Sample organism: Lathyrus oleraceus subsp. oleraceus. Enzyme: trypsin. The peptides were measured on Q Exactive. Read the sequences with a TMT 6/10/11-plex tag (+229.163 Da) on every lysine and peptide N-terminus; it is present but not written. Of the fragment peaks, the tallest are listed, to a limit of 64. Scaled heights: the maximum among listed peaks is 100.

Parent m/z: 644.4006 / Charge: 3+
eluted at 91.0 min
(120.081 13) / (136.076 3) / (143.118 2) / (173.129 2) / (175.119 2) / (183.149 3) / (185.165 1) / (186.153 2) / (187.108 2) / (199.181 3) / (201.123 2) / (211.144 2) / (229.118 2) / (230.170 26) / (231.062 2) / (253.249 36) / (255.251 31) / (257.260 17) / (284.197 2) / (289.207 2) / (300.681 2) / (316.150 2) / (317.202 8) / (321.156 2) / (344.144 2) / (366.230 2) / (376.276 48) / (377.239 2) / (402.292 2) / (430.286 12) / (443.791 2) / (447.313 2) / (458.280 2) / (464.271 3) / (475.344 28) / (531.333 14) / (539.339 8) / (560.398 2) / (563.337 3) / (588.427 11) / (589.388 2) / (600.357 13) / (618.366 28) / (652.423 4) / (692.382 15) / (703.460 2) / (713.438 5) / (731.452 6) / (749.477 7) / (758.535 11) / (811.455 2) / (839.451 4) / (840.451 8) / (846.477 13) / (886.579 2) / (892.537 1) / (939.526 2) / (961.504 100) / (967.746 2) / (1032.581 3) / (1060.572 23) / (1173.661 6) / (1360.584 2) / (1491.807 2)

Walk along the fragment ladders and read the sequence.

The precursor ion (m/z 644.4006, charge 3+) has a neutral mass of 1930.180 Da.

From a start of water plus a proton (19.018), the y ions read from the C-terminal end:
y1 376.276: +357.258 = K(+229.16)
y2 475.344: +99.068 = V
y3 588.427: +113.083 = L/I
y5 758.535: +170.108 = a gap that fits A + V, or G + L/I (order open)
From the last y ion to the whole peptide (MH+): 1172.65 = a stretch that the mass alone does not identify

For the b series, read from the N-terminus and start from a proton (1.007):
b1 317.202: +316.195 = S with the terminal +229.16
b2 430.286: +113.084 = L/I
b3 531.333: +101.047 = T
b4 618.366: +87.033 = S
b5 731.452: +113.086 = L/I
b6 846.477: +115.025 = D
b7 961.504: +115.027 = D
b8 1060.572: +99.068 = V
b9 1173.661: +113.089 = L/I

These steps get as far as SLTSLDDVL<gap 170.108>LVK, leaving the gaps open. L = Leu or Ile.

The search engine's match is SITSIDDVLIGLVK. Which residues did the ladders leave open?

IG accounts for the 170.108 gap (calc. 170.106).
Whole peptide: calculated 1930.176 Da, measured 1930.180.

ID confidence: 0.99
Peak labels:
173.129	internal-SI-CO
201.123	internal-SI
229.118	internal-ID
230.170	cleaved tag
231.062	internal-DD
284.197	internal-LIG
289.207	a1
316.150	internal-SID
317.202	b1
344.144	internal-IDD
376.276	y1
402.292	a2
430.286	b2
475.344	y2
531.333	b3
588.427	y3
600.357	b4-H2O
618.366	b4
703.460	a5
713.438	b5-H2O
731.452	b5
758.535	y5
846.477	b6
961.504	b7
1032.581	a8
1060.572	b8
1173.661	b9